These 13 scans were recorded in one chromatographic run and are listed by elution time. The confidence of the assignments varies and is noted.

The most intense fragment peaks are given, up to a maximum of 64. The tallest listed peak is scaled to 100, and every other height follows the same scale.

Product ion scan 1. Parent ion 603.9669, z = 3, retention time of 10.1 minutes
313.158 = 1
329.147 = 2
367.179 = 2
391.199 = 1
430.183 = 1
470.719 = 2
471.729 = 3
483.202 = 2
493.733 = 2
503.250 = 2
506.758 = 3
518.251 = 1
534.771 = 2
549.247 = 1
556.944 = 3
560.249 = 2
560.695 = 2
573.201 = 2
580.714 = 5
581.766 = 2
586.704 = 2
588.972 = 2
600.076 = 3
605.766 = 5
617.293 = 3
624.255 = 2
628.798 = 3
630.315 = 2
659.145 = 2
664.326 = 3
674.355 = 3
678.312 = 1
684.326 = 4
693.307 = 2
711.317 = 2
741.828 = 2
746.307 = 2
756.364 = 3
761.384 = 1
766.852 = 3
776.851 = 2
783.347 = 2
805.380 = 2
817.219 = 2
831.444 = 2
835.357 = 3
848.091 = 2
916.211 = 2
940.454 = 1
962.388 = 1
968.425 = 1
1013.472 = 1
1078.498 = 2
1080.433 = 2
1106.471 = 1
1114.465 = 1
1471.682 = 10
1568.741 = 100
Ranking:
1. AAVPSGASTGAHEANEK[Carbamidomethyl]R	35%
Matched peaks:
  534.771 y9++
  628.798 y11++
  664.326 y12++
  674.355 y5
  684.326 y13-NH3++
  940.454 y7
  1471.682 y14
  1568.741 y15

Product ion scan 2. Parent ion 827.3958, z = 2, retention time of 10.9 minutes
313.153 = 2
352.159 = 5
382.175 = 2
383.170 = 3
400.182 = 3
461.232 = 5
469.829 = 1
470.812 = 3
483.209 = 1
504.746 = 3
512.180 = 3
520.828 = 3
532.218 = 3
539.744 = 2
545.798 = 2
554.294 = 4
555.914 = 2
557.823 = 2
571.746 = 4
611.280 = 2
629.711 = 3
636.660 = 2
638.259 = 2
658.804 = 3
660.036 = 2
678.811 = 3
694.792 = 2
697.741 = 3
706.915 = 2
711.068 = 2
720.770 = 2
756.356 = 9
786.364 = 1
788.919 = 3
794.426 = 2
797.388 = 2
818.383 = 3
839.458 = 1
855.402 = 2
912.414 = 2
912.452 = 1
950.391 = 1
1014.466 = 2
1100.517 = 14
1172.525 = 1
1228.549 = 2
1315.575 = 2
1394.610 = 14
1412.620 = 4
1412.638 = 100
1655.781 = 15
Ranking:
1. AAVPSGASTGAH[Carbamidomethyl]EANEK	70%
Matched peaks:
  313.153 internal PSGA
  400.182 internal PSGAS
  461.232 y4
  554.294 b7
  756.356 y15++
  818.383 precursor-H2O++
  855.402 y7
  912.414 y8
  1100.517 y10
  1228.549 y12
  1315.575 y13
  1394.610 y14-H2O
  1412.638 y14

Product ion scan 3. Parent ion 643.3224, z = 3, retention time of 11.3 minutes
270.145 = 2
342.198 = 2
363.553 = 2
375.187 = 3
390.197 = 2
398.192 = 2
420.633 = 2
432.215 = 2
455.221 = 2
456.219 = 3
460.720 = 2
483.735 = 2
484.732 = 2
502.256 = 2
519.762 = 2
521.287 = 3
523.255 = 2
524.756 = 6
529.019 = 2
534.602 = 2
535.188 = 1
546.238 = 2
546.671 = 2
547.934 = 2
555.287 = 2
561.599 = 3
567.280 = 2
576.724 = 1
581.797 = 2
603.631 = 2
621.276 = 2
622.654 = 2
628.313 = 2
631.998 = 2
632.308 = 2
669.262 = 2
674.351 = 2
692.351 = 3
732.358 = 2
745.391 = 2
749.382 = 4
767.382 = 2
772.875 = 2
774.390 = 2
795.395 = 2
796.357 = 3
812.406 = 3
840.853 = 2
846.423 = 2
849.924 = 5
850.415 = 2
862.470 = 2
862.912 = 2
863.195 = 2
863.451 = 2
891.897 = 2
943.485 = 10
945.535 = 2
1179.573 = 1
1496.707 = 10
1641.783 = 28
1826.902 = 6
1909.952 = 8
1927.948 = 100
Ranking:
1. TK[Carbamidomethyl]PHC[Carbamidomethyl]NIGTIGHVDHGK	65%
2. [Carbamidomethyl]-TKPHC[Carbamidomethyl]NIGTIGHVDHGK	5%
The site of the modification is ambiguous.
Matched peaks for the leading candidate:
  270.145 b2-NH3
  375.187 y7++
  456.219 y4
  502.256 y10-NH3++
  521.287 b4
  524.756 b9-H2O++
  547.934 y15+++
  555.287 y5
  581.797 b10-NH3++
  692.351 y6
  749.382 y7
  772.875 y14++
  812.406 y15-H2O++
  862.912 b15++
  1179.573 b10
  1641.783 y15
  1826.902 y16
  1927.948 precursor

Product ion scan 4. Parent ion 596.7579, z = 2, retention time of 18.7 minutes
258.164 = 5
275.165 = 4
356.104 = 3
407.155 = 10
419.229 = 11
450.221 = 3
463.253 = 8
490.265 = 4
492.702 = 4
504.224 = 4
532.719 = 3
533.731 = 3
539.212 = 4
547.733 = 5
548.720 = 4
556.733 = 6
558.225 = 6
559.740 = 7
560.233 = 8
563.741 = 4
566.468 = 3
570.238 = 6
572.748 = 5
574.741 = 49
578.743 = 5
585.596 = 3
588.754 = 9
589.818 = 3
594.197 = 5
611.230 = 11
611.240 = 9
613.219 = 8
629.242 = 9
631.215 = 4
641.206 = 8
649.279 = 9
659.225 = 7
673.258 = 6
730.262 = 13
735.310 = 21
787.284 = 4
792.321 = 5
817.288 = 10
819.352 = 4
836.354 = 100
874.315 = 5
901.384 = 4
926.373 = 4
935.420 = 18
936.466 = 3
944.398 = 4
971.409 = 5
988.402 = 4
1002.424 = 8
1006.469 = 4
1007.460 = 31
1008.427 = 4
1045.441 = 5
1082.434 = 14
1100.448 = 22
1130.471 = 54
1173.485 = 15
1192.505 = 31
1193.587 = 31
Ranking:
1. FGSDLDASTQK plus an aluminium ion in place of three protons (+23.958 Da), site not determined	40%
Matched peaks:
  407.155 b4
  463.253 y4
  641.206 b6-H2O
  659.225 b6
  730.262 b7
  817.288 b8
  901.384 y8
  988.402 y9
  1045.441 y10
  1192.505 precursor

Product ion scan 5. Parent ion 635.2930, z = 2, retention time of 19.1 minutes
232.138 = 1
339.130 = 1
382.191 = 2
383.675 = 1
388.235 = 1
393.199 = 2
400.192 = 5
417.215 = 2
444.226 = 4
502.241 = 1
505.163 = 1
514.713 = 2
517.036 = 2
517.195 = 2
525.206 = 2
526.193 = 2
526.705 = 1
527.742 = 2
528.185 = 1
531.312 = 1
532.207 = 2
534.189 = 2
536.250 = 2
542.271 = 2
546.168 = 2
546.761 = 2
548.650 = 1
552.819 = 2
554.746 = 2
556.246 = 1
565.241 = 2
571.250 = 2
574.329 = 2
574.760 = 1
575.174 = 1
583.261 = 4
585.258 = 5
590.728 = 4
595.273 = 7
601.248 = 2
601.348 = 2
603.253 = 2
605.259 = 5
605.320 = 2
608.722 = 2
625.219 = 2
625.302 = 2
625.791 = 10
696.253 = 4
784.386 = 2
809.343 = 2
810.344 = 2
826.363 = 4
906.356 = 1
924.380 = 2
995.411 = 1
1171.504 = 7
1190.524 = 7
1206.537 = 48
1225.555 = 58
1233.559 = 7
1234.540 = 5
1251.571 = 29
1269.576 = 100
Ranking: unidentified

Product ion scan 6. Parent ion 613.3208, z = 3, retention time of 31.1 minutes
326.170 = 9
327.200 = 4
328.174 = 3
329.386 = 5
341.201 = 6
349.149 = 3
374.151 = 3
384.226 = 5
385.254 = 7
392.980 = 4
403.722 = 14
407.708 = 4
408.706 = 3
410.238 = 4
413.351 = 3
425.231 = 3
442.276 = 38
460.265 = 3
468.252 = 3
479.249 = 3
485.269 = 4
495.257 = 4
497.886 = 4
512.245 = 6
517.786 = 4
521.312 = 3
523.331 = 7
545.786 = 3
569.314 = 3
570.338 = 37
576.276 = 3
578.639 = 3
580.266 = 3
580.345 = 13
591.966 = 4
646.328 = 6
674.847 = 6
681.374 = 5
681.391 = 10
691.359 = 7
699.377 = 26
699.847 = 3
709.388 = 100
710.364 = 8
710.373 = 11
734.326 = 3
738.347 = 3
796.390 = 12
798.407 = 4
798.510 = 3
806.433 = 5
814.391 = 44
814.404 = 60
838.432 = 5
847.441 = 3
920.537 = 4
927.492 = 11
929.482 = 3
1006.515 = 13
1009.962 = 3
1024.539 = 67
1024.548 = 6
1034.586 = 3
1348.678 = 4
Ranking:
1. [Carbamidomethyl]-IMNVIGEPIDEQGPIR	30%
2. IMNVIGE[Carbamidomethyl]PIDEQGPIR	5%
The site of the modification is ambiguous.
Matched peaks for the leading candidate:
  326.170 internal PID
  327.200 internal NVI
  384.226 internal NVIG
  385.254 y3
  407.708 y7++
  442.276 y4
  570.338 y5
  681.374 y6-H2O
  699.377 y6
  814.404 b7
  927.492 y8
  1024.539 y9
  1024.548 b9

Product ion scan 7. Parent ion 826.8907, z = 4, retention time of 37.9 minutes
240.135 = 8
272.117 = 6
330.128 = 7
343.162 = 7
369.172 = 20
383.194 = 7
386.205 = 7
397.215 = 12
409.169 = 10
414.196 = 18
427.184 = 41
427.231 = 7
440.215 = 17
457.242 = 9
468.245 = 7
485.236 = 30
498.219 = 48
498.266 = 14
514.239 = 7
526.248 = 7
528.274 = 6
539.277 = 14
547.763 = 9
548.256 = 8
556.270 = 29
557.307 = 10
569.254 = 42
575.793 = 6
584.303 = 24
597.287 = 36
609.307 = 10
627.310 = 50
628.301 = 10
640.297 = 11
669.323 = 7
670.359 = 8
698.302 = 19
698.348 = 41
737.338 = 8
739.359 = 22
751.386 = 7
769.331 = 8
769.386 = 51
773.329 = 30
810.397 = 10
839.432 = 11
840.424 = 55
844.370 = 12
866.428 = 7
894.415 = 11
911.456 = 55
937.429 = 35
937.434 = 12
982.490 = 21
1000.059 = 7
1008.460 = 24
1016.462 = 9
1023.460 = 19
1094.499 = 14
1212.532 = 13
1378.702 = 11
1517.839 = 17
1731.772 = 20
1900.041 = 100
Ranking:
1. AAAAEAAAAAAAAPAVEEAPAEEAPAAEAPAEEASEG selected as M+1	90%
Modifications: none
Chemical formula: C138H215N37O57
Protein match: Small ribosomal subunit protein bS16 (rpsP, A0A290MNX7)
Order taken from the database: A1-E5, P14-E17, E18-G37
Matched peaks:
  240.135 internal AAP
  330.128 internal EEA
  343.162 internal AAAE
  386.205 a5
  414.196 b5
  427.184 internal EEAP
  440.215 internal PAAEA
  457.242 a6
  485.236 b6
  498.219 internal PAEEA
  526.248 internal PAVEE
  528.274 a7
  556.270 b7
  597.287 internal PAVEEA
  609.307 b8-H2O
  627.310 b8
  698.348 b9
  751.386 b10-H2O
  769.386 b10
  840.424 b11
  911.456 b12
  982.490 b13
  1378.702 b17

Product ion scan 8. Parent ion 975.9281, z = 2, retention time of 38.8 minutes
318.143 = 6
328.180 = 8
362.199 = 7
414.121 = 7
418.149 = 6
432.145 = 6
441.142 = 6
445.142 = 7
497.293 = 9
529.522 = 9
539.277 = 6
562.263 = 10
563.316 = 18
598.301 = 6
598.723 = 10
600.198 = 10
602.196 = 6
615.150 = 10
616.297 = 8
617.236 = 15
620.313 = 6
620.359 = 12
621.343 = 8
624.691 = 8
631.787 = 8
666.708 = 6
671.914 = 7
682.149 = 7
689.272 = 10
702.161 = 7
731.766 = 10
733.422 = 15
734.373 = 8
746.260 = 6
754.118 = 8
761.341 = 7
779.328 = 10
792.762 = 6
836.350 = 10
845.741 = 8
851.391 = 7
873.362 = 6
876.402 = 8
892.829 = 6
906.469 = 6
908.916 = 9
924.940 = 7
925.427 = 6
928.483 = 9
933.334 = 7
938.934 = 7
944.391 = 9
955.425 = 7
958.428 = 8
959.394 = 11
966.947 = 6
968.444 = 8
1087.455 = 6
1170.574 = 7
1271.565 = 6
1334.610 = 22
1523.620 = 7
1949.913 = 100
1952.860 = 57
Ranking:
1. WDEWADENGDLGPVYGK	60%
Matched peaks:
  563.316 y5
  617.236 b4
  733.422 y7
  1334.610 y13

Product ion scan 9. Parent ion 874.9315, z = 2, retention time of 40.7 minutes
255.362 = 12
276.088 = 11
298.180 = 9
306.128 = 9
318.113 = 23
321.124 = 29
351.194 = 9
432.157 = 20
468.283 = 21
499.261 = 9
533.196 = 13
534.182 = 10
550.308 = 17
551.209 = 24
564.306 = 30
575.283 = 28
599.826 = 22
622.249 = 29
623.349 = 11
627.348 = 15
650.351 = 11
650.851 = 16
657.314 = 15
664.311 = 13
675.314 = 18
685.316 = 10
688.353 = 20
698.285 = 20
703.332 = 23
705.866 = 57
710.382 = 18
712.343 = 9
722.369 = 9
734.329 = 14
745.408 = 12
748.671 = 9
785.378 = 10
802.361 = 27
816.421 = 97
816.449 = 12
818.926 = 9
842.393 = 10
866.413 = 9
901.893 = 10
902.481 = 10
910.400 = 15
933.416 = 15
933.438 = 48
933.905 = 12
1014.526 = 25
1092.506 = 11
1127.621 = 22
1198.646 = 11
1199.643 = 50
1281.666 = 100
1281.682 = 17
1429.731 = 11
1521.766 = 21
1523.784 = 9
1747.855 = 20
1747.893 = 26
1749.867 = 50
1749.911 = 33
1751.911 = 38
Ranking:
1. IPSAVGYQPTLATEMGN	99%
Modifications: none
Chemical formula: C76H121N19O26S
Protein match: ATP synthase subunit beta (atpD, Q9A2V9)
Order taken from the database: I1-S3, A4-V5, G6-Y7, P9-T10, T13-E14, M15-N17
Matched peaks:
  298.180 b3
  318.113 internal EMG
  321.124 y3
  432.157 y4-H2O
  468.283 b5
  533.196 y5-H2O
  534.182 y5-NH3
  551.209 y5
  575.283 internal PSAVGY
  622.249 y6
  688.353 b7
  816.421 b8
  866.413 precursor-NH3++
  933.438 y9
  1014.526 b10
  1127.621 b11
  1198.646 b12
  1281.682 b13-H2O

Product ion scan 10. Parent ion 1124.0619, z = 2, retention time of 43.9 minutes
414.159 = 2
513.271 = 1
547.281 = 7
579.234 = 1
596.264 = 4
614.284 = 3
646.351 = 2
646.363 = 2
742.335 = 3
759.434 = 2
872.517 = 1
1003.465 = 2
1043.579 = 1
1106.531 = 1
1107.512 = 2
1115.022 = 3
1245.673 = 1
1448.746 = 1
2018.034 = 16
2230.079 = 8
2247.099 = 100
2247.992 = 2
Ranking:
1. NDPSSIQGGFNSGNLLVGDISR	90%
Modifications: none
Chemical formula: C94H151N29O35
Protein match: Vitamin B12 receptor (CCNA_01826, A0A0H3C7I0)
Order taken from the database: N1-D2, P3-S4, S5-I6, G9-S12, G13-N14, G18-R22
Matched peaks:
  414.159 b4
  547.281 y5
  596.264 b6-H2O
  614.284 b6
  646.351 y6
  742.335 b7
  759.434 y7
  872.517 y8
  1043.579 y10
  1448.746 y14
  2018.034 y20
  2247.099 precursor

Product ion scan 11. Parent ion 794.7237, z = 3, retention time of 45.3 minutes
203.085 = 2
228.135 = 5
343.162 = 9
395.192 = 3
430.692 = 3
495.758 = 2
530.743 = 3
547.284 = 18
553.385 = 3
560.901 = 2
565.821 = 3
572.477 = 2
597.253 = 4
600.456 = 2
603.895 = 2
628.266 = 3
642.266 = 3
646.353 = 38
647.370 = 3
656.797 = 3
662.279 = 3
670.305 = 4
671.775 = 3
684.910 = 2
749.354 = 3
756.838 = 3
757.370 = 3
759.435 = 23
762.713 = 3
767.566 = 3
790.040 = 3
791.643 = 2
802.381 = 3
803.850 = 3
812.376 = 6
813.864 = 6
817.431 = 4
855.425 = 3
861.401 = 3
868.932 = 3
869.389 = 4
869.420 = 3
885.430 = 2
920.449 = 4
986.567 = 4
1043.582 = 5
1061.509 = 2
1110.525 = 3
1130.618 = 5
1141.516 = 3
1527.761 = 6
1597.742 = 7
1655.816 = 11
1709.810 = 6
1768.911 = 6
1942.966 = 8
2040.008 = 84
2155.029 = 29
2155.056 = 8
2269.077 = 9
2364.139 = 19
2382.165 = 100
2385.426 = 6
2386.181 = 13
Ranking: no peptide assigned

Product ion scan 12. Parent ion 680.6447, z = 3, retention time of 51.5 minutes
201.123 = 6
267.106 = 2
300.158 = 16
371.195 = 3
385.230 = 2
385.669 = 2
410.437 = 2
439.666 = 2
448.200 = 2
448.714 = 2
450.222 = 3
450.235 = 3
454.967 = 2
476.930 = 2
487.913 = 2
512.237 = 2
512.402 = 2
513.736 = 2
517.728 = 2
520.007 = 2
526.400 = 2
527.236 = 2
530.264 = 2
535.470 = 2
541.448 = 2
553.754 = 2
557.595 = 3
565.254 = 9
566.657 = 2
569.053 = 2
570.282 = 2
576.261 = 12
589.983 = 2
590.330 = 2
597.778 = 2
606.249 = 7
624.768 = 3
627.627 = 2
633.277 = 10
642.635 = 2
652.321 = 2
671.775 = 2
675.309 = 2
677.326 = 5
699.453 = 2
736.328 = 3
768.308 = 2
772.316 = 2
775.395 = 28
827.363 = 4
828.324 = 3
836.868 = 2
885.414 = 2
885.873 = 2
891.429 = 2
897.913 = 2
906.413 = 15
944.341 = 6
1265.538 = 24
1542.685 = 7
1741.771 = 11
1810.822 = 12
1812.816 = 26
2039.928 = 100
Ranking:
1. DIAAQAIFPAVDPLDSTSR with an iron(III) ion in place of three protons (+52.911 Da) (unlocalised)	40%
Matched peaks:
  201.123 a2
  300.158 b3
  371.195 b4
  450.235 y4
  565.254 y5
  570.282 b6
  775.395 y7
  897.913 y17-NH3++
  906.413 y17++
  1265.538 b12
  2039.928 precursor

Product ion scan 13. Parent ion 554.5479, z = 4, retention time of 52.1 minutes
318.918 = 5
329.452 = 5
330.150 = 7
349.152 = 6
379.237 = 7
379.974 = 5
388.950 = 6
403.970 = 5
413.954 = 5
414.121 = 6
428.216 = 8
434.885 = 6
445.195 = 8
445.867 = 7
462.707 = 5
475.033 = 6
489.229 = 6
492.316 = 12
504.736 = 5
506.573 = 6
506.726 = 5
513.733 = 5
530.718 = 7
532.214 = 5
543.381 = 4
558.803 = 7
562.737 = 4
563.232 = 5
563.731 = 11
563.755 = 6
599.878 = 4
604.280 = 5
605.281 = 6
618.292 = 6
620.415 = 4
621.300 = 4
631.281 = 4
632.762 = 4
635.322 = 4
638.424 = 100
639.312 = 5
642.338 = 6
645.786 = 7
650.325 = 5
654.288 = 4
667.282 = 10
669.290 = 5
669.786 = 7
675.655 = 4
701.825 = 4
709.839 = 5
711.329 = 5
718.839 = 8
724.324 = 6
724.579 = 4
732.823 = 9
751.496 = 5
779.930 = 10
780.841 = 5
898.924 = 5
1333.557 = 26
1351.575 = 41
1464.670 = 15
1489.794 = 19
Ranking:
1. QTPTTQAGSVDLNLIPPALIK + a potassium ion in place of a proton (+37.956 Da) (site open)	40%
Matched peaks:
  428.216 b4
  492.316 internal PPALI
  638.424 y6
  639.312 b6-H2O
  711.329 b7-NH3
  751.496 y7
  779.930 y15++
  1333.557 b13-H2O
  1351.575 b13
  1464.670 b14

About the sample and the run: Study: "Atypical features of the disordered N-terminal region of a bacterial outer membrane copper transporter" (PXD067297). Biological source: Caulobacter vibrioides NA1000. Recorded for this sample: strain: NA1000; medium: PYE. Enzyme used for proteolysis: trypsin. Data acquired on timsTOF Pro.